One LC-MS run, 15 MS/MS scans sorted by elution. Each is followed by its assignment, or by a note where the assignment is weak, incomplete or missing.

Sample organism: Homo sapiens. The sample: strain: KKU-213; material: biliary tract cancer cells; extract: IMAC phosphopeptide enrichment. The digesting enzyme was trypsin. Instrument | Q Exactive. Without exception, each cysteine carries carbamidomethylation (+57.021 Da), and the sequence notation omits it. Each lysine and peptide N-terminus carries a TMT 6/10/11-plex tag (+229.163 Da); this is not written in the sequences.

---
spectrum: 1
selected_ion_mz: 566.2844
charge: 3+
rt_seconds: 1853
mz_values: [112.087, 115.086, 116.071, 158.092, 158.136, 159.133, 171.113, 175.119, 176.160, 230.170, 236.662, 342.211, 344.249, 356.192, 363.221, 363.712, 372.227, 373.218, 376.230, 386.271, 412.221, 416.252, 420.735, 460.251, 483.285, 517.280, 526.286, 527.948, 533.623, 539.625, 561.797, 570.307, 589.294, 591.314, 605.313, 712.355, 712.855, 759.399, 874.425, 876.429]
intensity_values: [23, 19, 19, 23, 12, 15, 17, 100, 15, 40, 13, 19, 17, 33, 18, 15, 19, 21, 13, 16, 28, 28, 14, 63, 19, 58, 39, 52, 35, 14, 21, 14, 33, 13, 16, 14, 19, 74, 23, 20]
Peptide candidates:
1. RNS(ph)RN(deam)GLESPTR [highly likely]
Elemental formula: C62[13C]4H115N23[15N]O26P | Mass error: +3.4 ppm | Matched intensity: 53% | Source protein: Beta/gamma crystallin domain-containing protein 1 (CRYBG1, Q9Y4K1) | Residues whose order the peaks leave open: N2-R4, G6-L7, P10-T11
Peak annotations: 112.087 = immonium R-NH3, 158.092 = y1-NH3, 171.113 = int. GL, 175.119 = y1, 230.170 = tag ion, 356.192 = y3-NH3, 363.221 = b4-H3PO4^2, 373.218 = y3, 386.271 = b1, 420.735 = b5-H3PO4^2, 460.251 = y4, 483.285 = b2-NH3, 533.623 = prec-H3PO4^3, 570.307 = b8-H3PO4^2, 589.294 = y5, 759.399 = y7, 874.425 = y8

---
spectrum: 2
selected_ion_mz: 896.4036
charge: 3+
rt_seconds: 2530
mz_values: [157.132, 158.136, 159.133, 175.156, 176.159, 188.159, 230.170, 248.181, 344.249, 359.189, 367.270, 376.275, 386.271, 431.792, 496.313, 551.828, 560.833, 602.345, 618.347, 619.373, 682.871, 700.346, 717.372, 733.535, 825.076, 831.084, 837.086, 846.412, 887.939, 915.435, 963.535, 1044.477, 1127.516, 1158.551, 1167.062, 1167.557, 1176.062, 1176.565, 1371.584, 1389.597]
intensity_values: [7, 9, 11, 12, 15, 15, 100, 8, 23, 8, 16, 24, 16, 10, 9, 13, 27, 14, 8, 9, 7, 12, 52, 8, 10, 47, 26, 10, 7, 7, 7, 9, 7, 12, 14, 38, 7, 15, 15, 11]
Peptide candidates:
1. SNGHAS(ph)T(ph)DQLS(ph)EEKEK [less likely]
2. S(ph)NGHAS(ph)TDQLS(ph)EEKEK [less likely]
3. S(ph)NGHAST(ph)DQLS(ph)EEKEK [less likely]
4. S(ph)NGHAS(ph)T(ph)DQLSEEKEK [less likely]
Peak annotations (top candidate): 230.170 = tag ion, 376.275 = y1, 431.792 = y3^2, 496.313 = y4^2, 551.828 = y5-H2O^2, 560.833 = y5^2

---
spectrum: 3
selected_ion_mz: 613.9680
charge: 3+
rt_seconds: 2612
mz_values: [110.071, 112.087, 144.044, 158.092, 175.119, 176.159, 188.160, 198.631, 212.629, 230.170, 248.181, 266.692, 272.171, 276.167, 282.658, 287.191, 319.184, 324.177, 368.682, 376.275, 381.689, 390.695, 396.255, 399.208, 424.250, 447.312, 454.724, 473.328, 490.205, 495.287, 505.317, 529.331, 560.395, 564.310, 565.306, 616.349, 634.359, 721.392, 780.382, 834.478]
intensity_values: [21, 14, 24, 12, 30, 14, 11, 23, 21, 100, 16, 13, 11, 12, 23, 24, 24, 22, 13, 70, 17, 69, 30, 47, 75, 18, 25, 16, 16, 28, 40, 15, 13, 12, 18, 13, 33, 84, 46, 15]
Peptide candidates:
1. GHAS(ph)TDQLSEEK [highly likely]
2. GHAST(ph)DQLSEEK [less likely]
Elemental formula: C68[13C]8H125N18[15N]2O30P | Mass error: +0.2 ppm | Matched intensity: 64% | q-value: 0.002 | Source protein: Ras-related protein Rab-27A (RAB27A, P51159) | Residues whose order the peaks leave open: S4-Q7
Peak annotations (top candidate): 110.071 = immonium H, 212.629 = b2^2, 230.170 = tag ion, 282.658 = b4-H3PO4^2, 287.191 = b1, 376.275 = y1, 390.695 = b6-H3PO4^2, 396.255 = a2, 424.250 = b2, 454.724 = b7-H3PO4^2, 495.287 = b3, 505.317 = y2, 564.310 = b4-H3PO4, 616.349 = y3-H2O, 634.359 = y3, 721.392 = y4, 780.382 = b6-H3PO4, 834.478 = y5

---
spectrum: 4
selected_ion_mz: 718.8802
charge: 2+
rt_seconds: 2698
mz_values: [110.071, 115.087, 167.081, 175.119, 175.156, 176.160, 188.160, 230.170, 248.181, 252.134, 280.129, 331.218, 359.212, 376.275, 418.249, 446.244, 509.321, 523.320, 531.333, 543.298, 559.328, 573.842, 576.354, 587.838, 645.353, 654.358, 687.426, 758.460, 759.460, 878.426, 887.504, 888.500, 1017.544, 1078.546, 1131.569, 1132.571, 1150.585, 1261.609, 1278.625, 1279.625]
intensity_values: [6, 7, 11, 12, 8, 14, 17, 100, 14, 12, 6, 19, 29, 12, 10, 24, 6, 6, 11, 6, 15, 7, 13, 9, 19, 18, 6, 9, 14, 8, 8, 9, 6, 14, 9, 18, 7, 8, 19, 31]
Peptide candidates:
1. TSLLNT(ph)QPPR as its M+1 isotope [more likely than not]
Peak annotations: 175.119 = y1, 230.170 = tag ion, 331.218 = b1, 418.249 = b2, 531.333 = b3, 758.460 = b5, 759.460 = b5 isotope

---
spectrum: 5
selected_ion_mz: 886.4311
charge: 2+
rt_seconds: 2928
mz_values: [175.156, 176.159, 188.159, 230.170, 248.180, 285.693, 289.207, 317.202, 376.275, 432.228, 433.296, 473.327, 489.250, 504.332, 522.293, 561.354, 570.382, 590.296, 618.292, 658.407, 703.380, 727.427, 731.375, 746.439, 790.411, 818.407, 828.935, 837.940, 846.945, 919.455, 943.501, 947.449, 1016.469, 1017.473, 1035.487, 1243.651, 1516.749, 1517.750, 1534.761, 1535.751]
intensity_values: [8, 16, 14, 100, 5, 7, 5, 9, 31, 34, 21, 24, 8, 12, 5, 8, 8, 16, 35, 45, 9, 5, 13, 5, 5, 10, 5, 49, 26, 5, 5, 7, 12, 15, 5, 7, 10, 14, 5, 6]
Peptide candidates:
1. SN(deam)GELS(ph)ESPGAGK [highly likely]
Elemental formula: C65[13C]8H121N16[15N]2O30P | Mass error: +1.9 ppm | Matched intensity: 59% | Source protein: Nucleosome-remodeling factor subunit BPTF (BPTF, Q12830) | Residues whose order the peaks leave open: S6-S8
Peak annotations: 230.170 = tag ion, 289.207 = a1, 317.202 = b1, 376.275 = y1, 432.228 = b2, 433.296 = y2, 489.250 = b3, 504.332 = y3, 561.354 = y4, 590.296 = a4, 618.292 = b4, 658.407 = y5, 703.380 = a5, 727.427 = y6-H2O, 731.375 = b5, 943.501 = y8-H3PO4, 1016.469 = b8-H3PO4

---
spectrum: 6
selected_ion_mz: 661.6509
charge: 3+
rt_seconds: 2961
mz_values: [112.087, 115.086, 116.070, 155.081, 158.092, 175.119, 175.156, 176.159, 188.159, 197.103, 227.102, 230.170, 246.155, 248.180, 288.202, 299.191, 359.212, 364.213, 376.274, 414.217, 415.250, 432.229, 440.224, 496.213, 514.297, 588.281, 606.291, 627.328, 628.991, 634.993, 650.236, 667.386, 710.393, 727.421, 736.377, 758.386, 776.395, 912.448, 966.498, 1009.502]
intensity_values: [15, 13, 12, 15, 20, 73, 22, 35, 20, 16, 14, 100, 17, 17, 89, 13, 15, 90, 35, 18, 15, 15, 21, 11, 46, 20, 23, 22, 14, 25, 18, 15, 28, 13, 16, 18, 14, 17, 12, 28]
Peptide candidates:
1. SDSSLGT(ph)PSDGRPELR [more likely than not]
Peak annotations: 112.087 = immonium R-NH3, 158.092 = y1-NH3, 175.119 = y1, 227.102 = int. PE, 230.170 = tag ion, 288.202 = y2, 364.213 = y6^2, 414.217 = b2-H2O, 432.229 = b2, 440.224 = int. GRPE, 514.297 = y4, 588.281 = b4-H2O, 606.291 = b4, 628.991 = prec-H3PO4^3, 710.393 = y6-NH3, 727.421 = y6, 758.386 = b6-H2O, 776.395 = b6, 912.448 = y8-NH3, 1009.502 = y9-NH3

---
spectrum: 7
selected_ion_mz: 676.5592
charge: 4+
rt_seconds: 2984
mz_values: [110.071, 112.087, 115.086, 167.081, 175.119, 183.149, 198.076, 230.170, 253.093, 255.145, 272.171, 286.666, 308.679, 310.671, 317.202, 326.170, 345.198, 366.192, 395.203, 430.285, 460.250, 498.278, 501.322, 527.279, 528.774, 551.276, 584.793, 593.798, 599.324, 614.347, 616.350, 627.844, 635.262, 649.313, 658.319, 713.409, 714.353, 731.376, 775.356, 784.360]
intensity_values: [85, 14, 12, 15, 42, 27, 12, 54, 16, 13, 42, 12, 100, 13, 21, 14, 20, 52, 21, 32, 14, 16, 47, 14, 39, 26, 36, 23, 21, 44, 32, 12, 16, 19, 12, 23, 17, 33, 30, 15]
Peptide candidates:
1. SLAPDRS(ph)DDEHDPLDNTSRPR as its M+1 isotope [highly likely]
Elemental formula: C104[13C]4H174N34[15N]O44P | Matched intensity: 61% | Source protein: Unconventional myosin-XVIIIa (MYO18A, Q92614) | Residues whose order the peaks leave open: P4-D5, R6-N16, T17-R19
Peak annotations: 110.071 = immonium H, 112.087 = immonium R-NH3, 175.119 = y1, 230.170 = tag ion, 253.093 = int. HD, 255.145 = y2-NH3, 272.171 = y2, 308.679 = y5^2, 317.202 = b1, 326.170 = int. DPL, 430.285 = b2, 498.278 = y4-NH3, 501.322 = b3, 527.279 = b8-H3PO4^2, 584.793 = b9-H3PO4^2, 599.324 = y5-NH3, 616.350 = y5, 649.313 = b10-H3PO4^2, 713.409 = b5, 775.356 = b12-H3PO4^2

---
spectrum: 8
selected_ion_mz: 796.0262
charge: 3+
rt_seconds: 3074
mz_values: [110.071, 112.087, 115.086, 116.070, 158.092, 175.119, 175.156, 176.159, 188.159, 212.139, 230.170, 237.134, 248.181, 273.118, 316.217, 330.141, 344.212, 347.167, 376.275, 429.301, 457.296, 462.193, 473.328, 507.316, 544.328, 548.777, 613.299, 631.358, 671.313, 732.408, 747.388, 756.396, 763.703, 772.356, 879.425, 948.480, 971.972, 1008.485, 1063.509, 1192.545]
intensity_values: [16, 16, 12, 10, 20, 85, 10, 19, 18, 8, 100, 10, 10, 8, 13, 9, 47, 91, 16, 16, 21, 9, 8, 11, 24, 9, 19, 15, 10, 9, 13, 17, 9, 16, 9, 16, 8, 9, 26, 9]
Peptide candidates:
1. NLSSTTDDEAPRLS(ph)QN(deam)GDR [highly likely]
Elemental formula: C89[13C]4H154N28[15N]O42P | Mass error: -3.4 ppm | Matched intensity: 72% | Source protein: Ladinin-1 (LAD1, O00515) | Residues whose order the peaks leave open: T6-D7, A10-Q15, G17-D18
Peak annotations: 112.087 = immonium R-NH3, 158.092 = y1-NH3, 175.119 = y1, 230.170 = tag ion, 273.118 = y2-NH3, 316.217 = a1, 330.141 = y3-NH3, 344.212 = b1, 347.167 = y3, 429.301 = a2, 457.296 = b2, 462.193 = y4, 544.328 = b3, 548.777 = y10-H3PO4^2, 613.299 = y11-H3PO4^2, 631.358 = b4, 732.408 = b5, 772.356 = y7-H3PO4, 948.480 = b7, 1063.509 = b8, 1192.545 = b9

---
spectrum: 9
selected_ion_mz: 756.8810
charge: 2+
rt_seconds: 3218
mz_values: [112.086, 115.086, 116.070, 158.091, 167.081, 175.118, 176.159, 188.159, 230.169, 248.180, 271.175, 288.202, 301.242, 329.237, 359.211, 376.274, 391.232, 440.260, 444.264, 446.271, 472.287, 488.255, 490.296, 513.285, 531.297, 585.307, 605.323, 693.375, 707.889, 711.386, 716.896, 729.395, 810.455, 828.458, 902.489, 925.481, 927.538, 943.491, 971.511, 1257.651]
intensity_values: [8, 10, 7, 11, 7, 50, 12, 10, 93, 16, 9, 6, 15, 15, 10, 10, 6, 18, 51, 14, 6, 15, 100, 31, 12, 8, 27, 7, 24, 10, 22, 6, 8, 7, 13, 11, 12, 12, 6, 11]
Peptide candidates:
1. VDSPTVN(deam)T(ph)TLR [highly likely]
Elemental formula: C58[13C]4H107N15[15N]O25P | Mass error: +2.6 ppm | Matched intensity: 54% | Source protein: Kinesin light chain 2 (KLC2, Q9H0B6) | Residues whose order the peaks leave open: P4-T5, T8-T9
Peak annotations: 112.086 = immonium R-NH3, 158.091 = y1-NH3, 175.118 = y1, 230.169 = tag ion, 271.175 = y2-NH3, 288.202 = y2, 301.242 = a1, 329.237 = b1, 444.264 = b2, 472.287 = y4-H3PO4, 513.285 = b3-H2O, 531.297 = b3, 707.889 = prec-H3PO4^2, 711.386 = b5-H2O, 729.395 = b5, 810.455 = b6-H2O, 828.458 = b6, 925.481 = b7-H2O, 943.491 = b7, 971.511 = y9-H3PO4

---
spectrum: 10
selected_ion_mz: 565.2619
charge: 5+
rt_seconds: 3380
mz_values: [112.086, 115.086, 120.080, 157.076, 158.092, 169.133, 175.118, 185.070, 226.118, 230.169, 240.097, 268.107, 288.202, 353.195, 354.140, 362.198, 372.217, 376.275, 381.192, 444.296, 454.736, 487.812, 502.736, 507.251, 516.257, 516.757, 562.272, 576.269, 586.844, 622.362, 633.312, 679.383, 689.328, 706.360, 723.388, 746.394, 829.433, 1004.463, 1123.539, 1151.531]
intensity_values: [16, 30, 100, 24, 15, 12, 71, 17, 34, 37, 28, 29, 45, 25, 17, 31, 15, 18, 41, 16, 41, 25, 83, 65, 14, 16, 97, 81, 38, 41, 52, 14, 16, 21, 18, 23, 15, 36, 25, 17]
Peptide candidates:
1. RMEDEGGFPVPQEN(deam)GQPES(ph)PRR [more likely than not]
Peak annotations: 112.086 = immonium R-NH3, 120.080 = immonium F, 158.092 = y1-NH3, 175.118 = y1, 226.118 = int. PQ, 230.169 = tag ion, 362.198 = y6-H3PO4^2, 381.192 = b4^2, 454.736 = y8-H3PO4^2, 502.736 = b7^2, 576.269 = b8^2, 689.328 = y12-H3PO4^2, 723.388 = y6-H3PO4, 1004.463 = b7, 1123.539 = a8, 1151.531 = b8

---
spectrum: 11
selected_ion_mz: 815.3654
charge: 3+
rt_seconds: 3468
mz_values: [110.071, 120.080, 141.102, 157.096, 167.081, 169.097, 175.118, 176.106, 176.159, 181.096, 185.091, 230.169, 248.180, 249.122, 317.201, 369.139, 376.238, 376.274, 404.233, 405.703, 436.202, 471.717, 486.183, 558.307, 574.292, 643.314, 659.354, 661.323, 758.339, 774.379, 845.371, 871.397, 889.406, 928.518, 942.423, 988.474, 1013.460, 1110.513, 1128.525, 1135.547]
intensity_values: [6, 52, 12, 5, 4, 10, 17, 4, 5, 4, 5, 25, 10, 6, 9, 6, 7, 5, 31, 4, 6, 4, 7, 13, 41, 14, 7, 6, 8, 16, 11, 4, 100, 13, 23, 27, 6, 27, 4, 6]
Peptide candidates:
1. SSPGTDDVFTPAPSDS(ph)PSSQR [highly likely]
2. SSPGTDDVFTPAPS(ph)DSPSSQR [less likely]
Elemental formula: C96[13C]4H156N26[15N]O42P | Mass error: +0.0 ppm | Matched intensity: 87% | Source protein: Sodium/hydrogen exchanger 1 (SLC9A1, P19634) | Residues whose order the peaks leave open: P3-G4, T10-S16, P17-Q20
Peak annotations (top candidate): 120.080 = immonium F, 141.102 = int. PA-CO, 157.096 = int. SP-CO, 167.081 = int. SP-H2O, 169.097 = int. PA, 175.118 = y1, 185.091 = int. SP, 230.169 = tag ion, 249.122 = int. FT, 317.201 = b1, 376.238 = a2, 404.233 = b2, 471.717 = y9-H3PO4^2, 486.183 = int. PGTDD, 558.307 = b4, 574.292 = y5, 643.314 = y6-H3PO4, 659.354 = b5, 758.339 = y7-H3PO4, 774.379 = b6, 845.371 = y8-H3PO4, 871.397 = b7-H2O, 889.406 = b7, 942.423 = y9-H3PO4, 988.474 = b8, 1013.460 = y10-H3PO4, 1110.513 = y11-H3PO4, 1135.547 = b9

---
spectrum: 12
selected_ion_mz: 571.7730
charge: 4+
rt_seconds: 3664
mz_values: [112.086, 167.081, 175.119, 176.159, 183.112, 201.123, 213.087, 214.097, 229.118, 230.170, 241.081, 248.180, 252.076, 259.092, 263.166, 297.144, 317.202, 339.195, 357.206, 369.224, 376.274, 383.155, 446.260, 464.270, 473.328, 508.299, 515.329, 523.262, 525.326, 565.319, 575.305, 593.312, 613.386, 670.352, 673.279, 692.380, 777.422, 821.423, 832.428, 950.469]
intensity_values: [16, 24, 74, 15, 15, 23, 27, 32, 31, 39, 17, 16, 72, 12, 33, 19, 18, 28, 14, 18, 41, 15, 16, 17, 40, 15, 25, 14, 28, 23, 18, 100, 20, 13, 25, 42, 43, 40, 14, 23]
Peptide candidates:
1. SFEVEEVET(ph)PN(deam)STPPRR [about even]
2. SFEVEEVET(ph)PNSTPPRR as its M+1 isotope [less likely]
3. SFEVEEVETPNST(ph)PPRR as its M+1 isotope [less likely]
Source protein: Septin-9 (SEPTIN9, Q9UHD8)
Peak annotations (top candidate): 112.086 = immonium R-NH3, 175.119 = y1, 201.123 = int. EV-CO, 213.087 = int. PN(deam), 229.118 = int. EV, 230.170 = tag ion, 241.081 = int. EE-H2O, 259.092 = int. EE, 263.166 = y4^2, 317.202 = b1, 357.206 = y6^2, 446.260 = b2-H2O, 464.270 = b2, 508.299 = y4-NH3, 525.326 = y4, 565.319 = a3, 575.305 = b3-H2O, 593.312 = b3, 692.380 = b4, 821.423 = b5, 950.469 = b6

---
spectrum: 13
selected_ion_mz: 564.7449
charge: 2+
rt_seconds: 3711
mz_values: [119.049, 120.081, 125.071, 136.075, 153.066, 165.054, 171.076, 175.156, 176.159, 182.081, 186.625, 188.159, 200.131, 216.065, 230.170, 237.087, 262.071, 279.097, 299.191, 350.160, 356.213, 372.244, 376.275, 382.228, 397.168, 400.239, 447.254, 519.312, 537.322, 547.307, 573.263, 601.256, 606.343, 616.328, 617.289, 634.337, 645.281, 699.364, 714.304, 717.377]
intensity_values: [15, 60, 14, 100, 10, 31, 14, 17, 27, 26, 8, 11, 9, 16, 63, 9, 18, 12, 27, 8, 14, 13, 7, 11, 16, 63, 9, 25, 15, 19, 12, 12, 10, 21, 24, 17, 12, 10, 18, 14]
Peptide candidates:
1. S(ph)TFSTNY [highly likely]
2. ST(ph)FSTNY [less likely]
Elemental formula: C44[13C]4H71N9[15N]O19P | Mass error: +1.2 ppm | Matched intensity: 51% | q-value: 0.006 | Source protein: Keratin, type I cytoskeletal 18 (KRT18, P05783) | Residues whose order the peaks leave open: T2-F3, S4-N6
Peak annotations (top candidate): 120.081 = immonium F, 136.075 = immonium Y, 182.081 = y1, 230.170 = tag ion, 279.097 = y2-NH3, 397.168 = b1, 400.239 = b2-H3PO4, 547.307 = b3-H3PO4, 617.289 = a3, 634.337 = b4-H3PO4, 645.281 = b3, 714.304 = b4-H2O

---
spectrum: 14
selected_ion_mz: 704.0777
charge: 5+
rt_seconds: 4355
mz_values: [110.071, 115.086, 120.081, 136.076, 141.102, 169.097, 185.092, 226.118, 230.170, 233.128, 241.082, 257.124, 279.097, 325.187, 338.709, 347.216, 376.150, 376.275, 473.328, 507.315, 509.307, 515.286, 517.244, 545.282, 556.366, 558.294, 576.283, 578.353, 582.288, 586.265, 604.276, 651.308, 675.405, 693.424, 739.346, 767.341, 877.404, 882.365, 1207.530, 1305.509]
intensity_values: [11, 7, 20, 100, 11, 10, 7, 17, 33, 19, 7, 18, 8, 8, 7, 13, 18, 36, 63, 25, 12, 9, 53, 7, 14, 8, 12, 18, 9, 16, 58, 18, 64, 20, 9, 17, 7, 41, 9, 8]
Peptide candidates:
1. DGDSYDPYDFS(ph)DT(ph)EEEM(ox)PQVHT(ph)PK [about even]
2. DGDSYDPY(ph)DFS(ph)DTEEEM(ox)PQVHT(ph)PK [less likely]
3. DGDSYDPY(ph)DFSDT(ph)EEEM(ox)PQVHT(ph)PK [less likely]
Source protein: DNA replication licensing factor MCM3 (MCM3, P25205)
Peak annotations (top candidate): 110.071 = immonium H, 120.081 = immonium F, 136.076 = immonium Y, 226.118 = int. PQ, 230.170 = tag ion, 279.097 = int. YD, 325.187 = int. PQV, 347.216 = y4-H3PO4^2, 376.150 = int. YDP, 376.275 = y1, 473.328 = y2, 509.307 = y7-H3PO4^2, 517.244 = b3, 556.366 = y3-H3PO4, 558.294 = y7^2, 576.283 = a4, 586.265 = b4-H2O, 604.276 = b4, 693.424 = y4-H3PO4, 739.346 = a5, 767.341 = b5, 882.365 = b6

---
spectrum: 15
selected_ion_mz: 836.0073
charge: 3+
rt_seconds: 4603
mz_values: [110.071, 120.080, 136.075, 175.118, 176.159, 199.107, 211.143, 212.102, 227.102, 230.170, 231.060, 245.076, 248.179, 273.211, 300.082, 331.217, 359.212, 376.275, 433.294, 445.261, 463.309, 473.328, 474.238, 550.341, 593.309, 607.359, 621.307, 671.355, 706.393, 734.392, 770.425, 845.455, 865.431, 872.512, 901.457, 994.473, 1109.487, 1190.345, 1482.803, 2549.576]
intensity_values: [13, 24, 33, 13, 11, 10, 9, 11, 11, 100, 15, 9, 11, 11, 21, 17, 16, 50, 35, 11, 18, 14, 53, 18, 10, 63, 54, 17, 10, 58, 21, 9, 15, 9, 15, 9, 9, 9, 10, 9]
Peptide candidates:
1. EDFLMEDDDDS(ph)DYGSSK [almost certain]
Elemental formula: C96[13C]8H155N20[15N]2O45PS | Mass error: -7.3 ppm | Matched intensity: 69% | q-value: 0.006 | Source protein: Nuclear ubiquitous casein and cyclin-dependent kinase substrate 1 (NUCKS1, Q9H1E3) | Residues whose order the peaks leave open: D7-D12
Peak annotations: 120.080 = immonium F, 136.075 = immonium Y, 230.170 = tag ion, 231.060 = int. DD, 245.076 = int. ED, 331.217 = a1, 359.212 = b1, 376.275 = y1, 463.309 = y2, 474.238 = b2, 550.341 = y3, 593.309 = a3, 607.359 = y4, 621.307 = b3, 706.393 = a4, 734.392 = b4, 770.425 = y5, 865.431 = b5, 994.473 = b6